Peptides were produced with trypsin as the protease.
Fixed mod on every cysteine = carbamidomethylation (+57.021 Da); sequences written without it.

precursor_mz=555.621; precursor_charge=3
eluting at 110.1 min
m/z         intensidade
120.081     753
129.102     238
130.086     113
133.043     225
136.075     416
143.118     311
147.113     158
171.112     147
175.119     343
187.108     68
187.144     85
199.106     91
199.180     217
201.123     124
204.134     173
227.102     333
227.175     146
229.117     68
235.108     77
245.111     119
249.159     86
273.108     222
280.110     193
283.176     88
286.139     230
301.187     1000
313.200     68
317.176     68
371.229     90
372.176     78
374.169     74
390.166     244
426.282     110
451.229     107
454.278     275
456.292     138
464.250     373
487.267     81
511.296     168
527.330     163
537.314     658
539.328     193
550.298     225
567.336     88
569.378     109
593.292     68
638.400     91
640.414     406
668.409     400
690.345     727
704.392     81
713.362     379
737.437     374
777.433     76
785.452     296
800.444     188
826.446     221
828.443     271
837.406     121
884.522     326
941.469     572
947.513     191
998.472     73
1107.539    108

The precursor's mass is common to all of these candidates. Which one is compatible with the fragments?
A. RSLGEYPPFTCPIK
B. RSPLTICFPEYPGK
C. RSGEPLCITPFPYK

B, which is RSPLTICFPEYPGK.

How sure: secure, 99%
Fragment annotation: {"120.081": "imm. F", "129.102": "y1-H2O", "130.086": "y1-NH3", "133.043": "imm. C(cam)", "136.075": "imm. Y", "147.113": "y1", "187.108": "y2-NH3", "204.134": "y2", "283.176": "y3-H2O", "301.187": "y3", "313.200": "a3", "374.169": "FPE internal", "390.166": "PEY internal", "426.282": "a4", "454.278": "b4", "464.250": "y4", "537.314": "b5-H2O", "593.292": "y5", "640.414": "a6", "668.409": "b6", "690.345": "y6", "800.444": "a7", "828.443": "b7", "837.406": "y7"}